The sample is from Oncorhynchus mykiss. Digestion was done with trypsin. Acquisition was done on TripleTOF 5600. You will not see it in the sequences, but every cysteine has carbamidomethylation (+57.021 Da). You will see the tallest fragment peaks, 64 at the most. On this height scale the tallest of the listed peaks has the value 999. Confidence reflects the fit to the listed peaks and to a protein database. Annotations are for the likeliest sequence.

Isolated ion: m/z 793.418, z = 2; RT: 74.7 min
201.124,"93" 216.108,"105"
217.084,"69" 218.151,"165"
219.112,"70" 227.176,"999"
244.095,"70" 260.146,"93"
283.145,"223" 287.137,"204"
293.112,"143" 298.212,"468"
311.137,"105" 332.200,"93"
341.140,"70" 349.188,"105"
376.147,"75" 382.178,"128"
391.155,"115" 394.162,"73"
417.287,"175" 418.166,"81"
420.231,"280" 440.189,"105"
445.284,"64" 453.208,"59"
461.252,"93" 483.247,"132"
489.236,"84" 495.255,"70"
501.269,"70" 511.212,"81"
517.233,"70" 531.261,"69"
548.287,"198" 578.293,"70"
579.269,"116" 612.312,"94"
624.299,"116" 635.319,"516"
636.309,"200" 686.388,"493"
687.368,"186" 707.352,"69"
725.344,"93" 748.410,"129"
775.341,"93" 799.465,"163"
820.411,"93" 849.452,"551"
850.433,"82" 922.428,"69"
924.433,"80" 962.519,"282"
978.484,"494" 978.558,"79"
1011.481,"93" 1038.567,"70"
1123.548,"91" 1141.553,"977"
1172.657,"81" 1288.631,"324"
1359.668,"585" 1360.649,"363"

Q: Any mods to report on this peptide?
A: Modifications to report: none.

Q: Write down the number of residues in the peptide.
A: 14 residues long.

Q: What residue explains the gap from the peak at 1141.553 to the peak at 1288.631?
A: The difference is 147.078, which corresponds to phenylalanine (F), residue mass 147.068.

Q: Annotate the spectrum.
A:
* 218.151 = y2
* 349.188 = y3
* 420.231 = y4
* 548.287 = y5
* 635.319 = y6
* 748.410 = y7
* 849.452 = y8
* 978.484 = y9
* 1141.553 = y10
* 1288.631 = y11
* 1359.668 = y12
* 227.176 = b2
* 298.212 = b3
* 445.284 = b4
* 1038.567 = b9
* 201.124 = y2-NH3
* 531.261 = y5-NH3
* 1123.548 = y10-H2O
* 636.309 = y11-NH3^2+
* 820.411 = b7-H2O
* 417.287 = a4
* 219.112 = int(AF)
* 260.146 = int(MK)
* 287.137 = int(SQA)
* 332.200 = int(LAF)
* 382.178 = int(AFY)
* 394.162 = int(YET)

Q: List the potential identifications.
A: LLAFYETISQAMKA, almost certain

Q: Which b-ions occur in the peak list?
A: b2, b3, b4 and b9.

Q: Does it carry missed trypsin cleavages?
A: 1 skipped, after K13.

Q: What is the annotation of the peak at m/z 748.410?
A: The peak at m/z 748.410 is the ion y7, which here means the last 7 residues (ISQAMKA), charge 1+.